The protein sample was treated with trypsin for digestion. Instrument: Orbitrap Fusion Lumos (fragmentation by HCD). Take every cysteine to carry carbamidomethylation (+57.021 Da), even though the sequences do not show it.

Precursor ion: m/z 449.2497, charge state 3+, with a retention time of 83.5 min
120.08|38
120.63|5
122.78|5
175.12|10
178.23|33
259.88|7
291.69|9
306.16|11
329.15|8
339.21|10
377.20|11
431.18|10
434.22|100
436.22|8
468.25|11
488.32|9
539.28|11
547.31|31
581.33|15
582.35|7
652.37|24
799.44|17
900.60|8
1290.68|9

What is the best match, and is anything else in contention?
1. LPIQEAFLGAMR [0.99]

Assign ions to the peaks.
F immonium = 120.08 | y1 = 175.12 | y2 = 306.16 | int. QEA = 329.15 | y3 = 377.20 | y4 = 434.22 | int. PIQE = 468.25 | y5 = 547.31 | b5 = 581.33 | b6 = 652.37 | b7 = 799.44

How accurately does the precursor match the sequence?
The calculated m/z comes out at 449.2481, for an error of +3.6 ppm.

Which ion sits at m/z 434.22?
The signal at m/z 434.22 is annotated y4: the last 4 residues (GAMR), charge 1+.

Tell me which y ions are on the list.
y1, y2, y3, y4 and y5.